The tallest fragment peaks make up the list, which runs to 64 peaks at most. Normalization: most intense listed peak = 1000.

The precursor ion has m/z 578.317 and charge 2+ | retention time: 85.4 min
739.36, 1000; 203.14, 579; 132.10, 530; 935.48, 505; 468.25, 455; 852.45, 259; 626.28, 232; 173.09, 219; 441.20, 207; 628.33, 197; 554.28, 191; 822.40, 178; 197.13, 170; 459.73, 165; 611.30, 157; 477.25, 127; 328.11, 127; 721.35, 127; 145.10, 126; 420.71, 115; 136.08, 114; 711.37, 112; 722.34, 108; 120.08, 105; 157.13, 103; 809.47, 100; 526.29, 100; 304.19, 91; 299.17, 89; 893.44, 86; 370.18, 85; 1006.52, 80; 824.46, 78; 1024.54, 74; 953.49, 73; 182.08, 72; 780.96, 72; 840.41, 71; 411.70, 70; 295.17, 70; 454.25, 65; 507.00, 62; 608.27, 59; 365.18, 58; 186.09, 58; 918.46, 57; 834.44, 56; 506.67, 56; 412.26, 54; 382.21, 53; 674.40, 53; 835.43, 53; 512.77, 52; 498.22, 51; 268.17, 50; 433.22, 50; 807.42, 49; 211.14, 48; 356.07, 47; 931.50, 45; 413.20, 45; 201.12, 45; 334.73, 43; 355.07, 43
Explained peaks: 132.10 [y_1], 145.10 [int TA-CO], 173.09 [int TA], 186.09 [int GQ], 203.14 [y_2], 211.14 [b_2], 299.17 [int LGQ], 304.19 [y_3], 328.11 [int PDD], 412.26 [int LGQL], 413.20 [a_4], 441.20 [b_4], 498.22 [int PDDLG], 526.29 [a_5], 554.28 [b_5], 611.30 [b_6], 626.28 [int PDDLGQ], 711.37 [a_7], 721.35 [b_7-H2O], 722.34 [b_7-NH3], 739.36 [b_7], 824.46 [a_8], 834.44 [b_8-H2O], 835.43 [b_8-NH3], 852.45 [b_8], 935.48 [b_9-H2O], 953.49 [b_9], 1006.52 [b_10-H2O], 1024.54 [b_10]
Peptide: LPDDLGQLTAL (0.95)
Modifications: none
Calculated monoisotopic mass: 1154.6183 Da
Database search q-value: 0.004
Protein: E3 ubiquitin-protein ligase LRSAM1 (LRSAM1, Q6UWE0)
Residues: 96-106
Taxon: Homo sapiens

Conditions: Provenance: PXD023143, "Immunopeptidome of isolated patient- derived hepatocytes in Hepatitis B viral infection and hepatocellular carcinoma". Source species: Homo sapiens. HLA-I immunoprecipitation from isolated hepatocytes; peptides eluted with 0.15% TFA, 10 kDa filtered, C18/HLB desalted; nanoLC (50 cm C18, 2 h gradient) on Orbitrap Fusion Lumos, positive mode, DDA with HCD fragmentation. Conditions of this sample: extract: HLA-I bound peptides (immunoprecipitation). These peptides were analyzed without prior protease digestion. MS2 spectra: HCD, acquired on Orbitrap Fusion Lumos.